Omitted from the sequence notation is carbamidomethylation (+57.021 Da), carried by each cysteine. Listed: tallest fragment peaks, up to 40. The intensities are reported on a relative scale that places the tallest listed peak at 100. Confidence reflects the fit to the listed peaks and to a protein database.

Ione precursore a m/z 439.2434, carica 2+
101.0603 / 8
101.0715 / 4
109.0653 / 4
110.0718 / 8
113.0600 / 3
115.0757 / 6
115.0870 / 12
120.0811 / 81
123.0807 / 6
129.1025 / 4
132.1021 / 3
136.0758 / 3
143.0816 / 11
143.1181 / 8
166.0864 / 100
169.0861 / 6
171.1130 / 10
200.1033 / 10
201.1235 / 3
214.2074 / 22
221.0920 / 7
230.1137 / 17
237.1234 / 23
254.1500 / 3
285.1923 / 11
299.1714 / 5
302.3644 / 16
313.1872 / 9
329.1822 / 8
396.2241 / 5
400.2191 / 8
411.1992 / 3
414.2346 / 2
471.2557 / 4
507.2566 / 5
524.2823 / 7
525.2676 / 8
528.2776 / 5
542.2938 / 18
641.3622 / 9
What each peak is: y1 +F = 166.0864, y2 +A = 237.1234, b2 +AA = 143.0816, b3 +G = 200.1033, b4 +I = 313.1872, b5 +T = 414.2346, b6 +Q = 542.2938, b7 +V = 641.3622, b5-H2O = 396.2241, b6-H2O = 524.2823, b6-NH3 = 525.2676, a2 = 115.0870, a4 = 285.1923, int GI-CO = 143.1181, int GI = 171.1130, int TQ = 230.1137, int QVA = 299.1714, int TQV = 329.1822, int GITQ = 400.2191, Imm-Q = 101.0715, Imm-F = 120.0811
Candidates: {"AAGITQVAF": "99%"}
Error: +2.0 ppm; Matched intensity: 76%; Bond coverage: 7 of 8; Protein match: Large ribosomal subunit protein uL18 (rplR, Q5ZYM7); Taxon: Legionella pneumophila; Precursor neutral mass: 876.472 Da; Specificity: one end was not made by the enzyme

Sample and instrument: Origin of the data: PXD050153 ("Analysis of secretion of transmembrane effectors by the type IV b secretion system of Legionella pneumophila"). Organism of origin: Legionella pneumophila. The protein sample was treated with trypsin for digestion. Instrument = Q Exactive; fragmentation = HCD.